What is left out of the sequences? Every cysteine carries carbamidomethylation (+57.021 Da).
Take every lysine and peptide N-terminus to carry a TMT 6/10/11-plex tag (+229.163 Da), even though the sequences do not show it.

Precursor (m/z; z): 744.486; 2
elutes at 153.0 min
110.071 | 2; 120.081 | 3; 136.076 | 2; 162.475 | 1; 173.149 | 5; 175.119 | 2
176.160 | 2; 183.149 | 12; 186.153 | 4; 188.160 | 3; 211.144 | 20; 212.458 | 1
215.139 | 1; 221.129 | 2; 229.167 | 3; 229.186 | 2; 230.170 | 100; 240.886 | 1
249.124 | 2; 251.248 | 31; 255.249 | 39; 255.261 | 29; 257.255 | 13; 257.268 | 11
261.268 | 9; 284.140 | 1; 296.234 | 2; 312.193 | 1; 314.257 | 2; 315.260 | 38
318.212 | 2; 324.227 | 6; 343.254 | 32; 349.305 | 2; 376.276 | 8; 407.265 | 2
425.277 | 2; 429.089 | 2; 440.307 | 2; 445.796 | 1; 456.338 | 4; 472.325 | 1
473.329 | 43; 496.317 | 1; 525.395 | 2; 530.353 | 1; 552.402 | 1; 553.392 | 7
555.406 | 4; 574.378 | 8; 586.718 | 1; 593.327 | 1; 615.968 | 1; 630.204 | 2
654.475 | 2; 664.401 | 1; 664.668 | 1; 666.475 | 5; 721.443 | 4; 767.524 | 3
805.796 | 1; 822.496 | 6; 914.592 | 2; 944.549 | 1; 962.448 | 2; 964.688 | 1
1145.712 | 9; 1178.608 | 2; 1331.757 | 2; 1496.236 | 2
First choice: IPLITFTPK
Conf.: 99%
Mods: only the fixed ones; Elemental formula: C67[13C]8H124N12[15N]2O16; Share of listed intensity explained: 53%; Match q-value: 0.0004; Measured neutral mass: 1486.957 Da; Order not fixed by the main ion series: none
Assignments: 230.170 (cleaved tag), 473.329 (y2), 315.260 (a1), 343.254 (b1), 1145.712 (y8), 376.276 (y1), 574.378 (y3), 553.392 (b3), 822.496 (y5), 324.227 (internal-PLI), 666.475 (b4), 721.443 (y4), 120.081 (immonium F), 767.524 (b5), 425.277 (internal-PLIT), 440.307 (b2), 525.395 (a3), 914.592 (b6)

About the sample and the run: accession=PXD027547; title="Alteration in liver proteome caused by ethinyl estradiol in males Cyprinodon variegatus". The material is from Cyprinodon variegatus. Sample details: run type: fraction series; material: liver; sex: male; TMT mix: 5 ethinyl estradiol 100 ng/L pools and 5 solvent control (DMSO) pools; time: 7 days exposure. For digestion, trypsin was used. Instrument: LTQ Orbitrap Elite.